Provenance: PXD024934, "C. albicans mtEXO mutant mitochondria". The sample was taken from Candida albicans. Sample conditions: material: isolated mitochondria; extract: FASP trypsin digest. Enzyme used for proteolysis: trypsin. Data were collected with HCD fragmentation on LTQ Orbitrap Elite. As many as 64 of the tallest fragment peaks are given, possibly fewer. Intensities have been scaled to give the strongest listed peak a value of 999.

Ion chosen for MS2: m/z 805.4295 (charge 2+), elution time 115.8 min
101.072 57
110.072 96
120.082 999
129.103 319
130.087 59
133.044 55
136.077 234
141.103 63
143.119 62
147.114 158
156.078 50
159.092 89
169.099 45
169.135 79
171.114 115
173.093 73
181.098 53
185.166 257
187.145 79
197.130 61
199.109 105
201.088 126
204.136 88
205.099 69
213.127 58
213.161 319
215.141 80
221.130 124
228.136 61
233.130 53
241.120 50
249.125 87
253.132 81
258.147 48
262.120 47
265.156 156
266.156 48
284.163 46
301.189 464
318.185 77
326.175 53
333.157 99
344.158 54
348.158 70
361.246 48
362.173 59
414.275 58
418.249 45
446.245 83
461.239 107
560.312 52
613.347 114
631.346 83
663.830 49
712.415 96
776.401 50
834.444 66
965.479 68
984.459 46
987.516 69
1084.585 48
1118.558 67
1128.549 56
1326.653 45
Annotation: immonium F at 120.08 | y1-18 at 129.10 | y1-17 at 130.09 | immonium Y at 136.08 | int AP-28 at 141.10 | y1 at 147.11 | int AP at 169.10 | int PT-28 at 171.11 | int PT-18 at 181.10 | a2 at 185.17 | int TL-28 at 187.15 | int TL-18 at 197.13 | int PT at 199.11 | y2 at 204.14 | b2 at 213.16 | int TL at 215.14 | int FT-28 at 221.13 | int FT at 249.13 | y3-17 at 284.16 | y3 at 301.19 | int PTY at 362.17 | y4 at 414.28 | y12(2+) at 663.83 | b7 at 776.40 | y8 at 834.44 | y9 at 965.48 | y10 at 1128.55 | y12 at 1326.65
Assignment: VLAPTYMGDFTLPGK
How sure: highly likely
Modifications: none | Formula: C75H116N16O21S | Precursor error: +13.8 ppm | Organism: Candida albicans | Order not shown by the fragments: V1-L2, P4-T5, G8-T11